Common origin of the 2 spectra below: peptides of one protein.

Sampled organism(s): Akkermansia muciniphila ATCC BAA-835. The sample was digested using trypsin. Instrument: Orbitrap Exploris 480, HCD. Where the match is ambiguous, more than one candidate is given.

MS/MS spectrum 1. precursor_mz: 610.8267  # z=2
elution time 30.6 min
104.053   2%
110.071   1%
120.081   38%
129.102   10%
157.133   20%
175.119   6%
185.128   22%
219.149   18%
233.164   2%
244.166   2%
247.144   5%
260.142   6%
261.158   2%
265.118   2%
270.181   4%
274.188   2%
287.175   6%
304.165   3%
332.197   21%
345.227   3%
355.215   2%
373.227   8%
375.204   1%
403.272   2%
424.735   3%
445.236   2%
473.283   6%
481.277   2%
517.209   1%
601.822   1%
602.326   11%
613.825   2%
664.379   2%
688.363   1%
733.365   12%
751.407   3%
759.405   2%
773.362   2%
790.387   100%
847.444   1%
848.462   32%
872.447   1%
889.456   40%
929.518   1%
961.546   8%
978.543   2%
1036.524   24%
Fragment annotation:
790.387: y(7)
889.456: y(8)
120.081: imm F
1036.524: y(9)
185.128: b(2)
332.197: b(3)
157.133: a(2)
219.149: FV-CO internal
733.365: y(6)
602.326: y(5)
473.283: y(4)
175.119: y(1)
247.144: FV internal
304.165: FVG internal
345.227: y(3)
274.188: y(2)
773.362: y(7)-NH3
445.236: y(8)(2+)
104.053: imm M
233.164: LF-CO internal
261.158: LF internal
601.822: prec-H2O(2+)
Putative IDs:
1. ALFVGMEQAVR, probability 0.99

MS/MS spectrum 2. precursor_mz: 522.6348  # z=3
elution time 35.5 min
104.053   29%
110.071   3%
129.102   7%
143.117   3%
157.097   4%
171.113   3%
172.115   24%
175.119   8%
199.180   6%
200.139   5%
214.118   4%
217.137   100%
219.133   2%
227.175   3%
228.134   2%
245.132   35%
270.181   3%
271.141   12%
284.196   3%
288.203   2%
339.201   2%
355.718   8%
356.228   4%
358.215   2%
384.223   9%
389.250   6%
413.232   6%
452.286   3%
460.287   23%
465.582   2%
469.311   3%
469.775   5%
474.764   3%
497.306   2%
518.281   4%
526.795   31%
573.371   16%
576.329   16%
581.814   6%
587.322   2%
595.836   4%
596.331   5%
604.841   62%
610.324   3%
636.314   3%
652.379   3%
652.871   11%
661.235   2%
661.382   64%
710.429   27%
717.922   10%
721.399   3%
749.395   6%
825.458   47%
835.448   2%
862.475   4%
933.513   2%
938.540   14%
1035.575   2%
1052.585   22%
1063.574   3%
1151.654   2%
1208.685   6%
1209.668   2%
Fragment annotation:
217.137: a(2)
661.382: y(12)(2+)
604.841: y(11)(2+)
825.458: y(7)
245.132: b(2)
526.795: y(9)(2+)
104.053: imm M
710.429: y(6)
460.287: y(4)
1052.585: y(9)
576.329: y(10)(2+)
573.371: y(5)
938.540: y(8)
271.141: GVN internal
652.871: y(12)-NH3(2+)
717.922: y(13)(2+)
384.223: LGVN internal
355.718: y(6)(2+)
175.119: y(1)
129.102: GV-CO internal
413.232: y(7)(2+)
199.180: LL-CO internal
389.250: y(3)
596.331: y(11)-NH3(2+)
200.139: NI-CO internal
469.775: y(8)(2+)
595.836: y(11)-H2O(2+)
157.097: GV internal
518.281: y(9)-NH3(2+)
214.118: VN internal
171.113: LG internal
652.379: y(12)-H2O(2+)
284.196: LLG internal
270.181: LGV internal
143.117: LG-CO internal
110.071: imm H
227.175: LL internal
228.134: NI internal
288.203: y(2)
358.215: b(3)
1151.654: y(10)
Putative IDs:
1. MLLGVNIDHIATLR, probability 0.99

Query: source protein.
Pyridoxine 5'-phosphate synthase (pdxJ, B2URE7).

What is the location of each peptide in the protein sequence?
MLLGVNIDHIATLR (1-14), ALFVGMEQAVR (226-236).

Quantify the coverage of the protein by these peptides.
25 of the 246 residues, or 10%.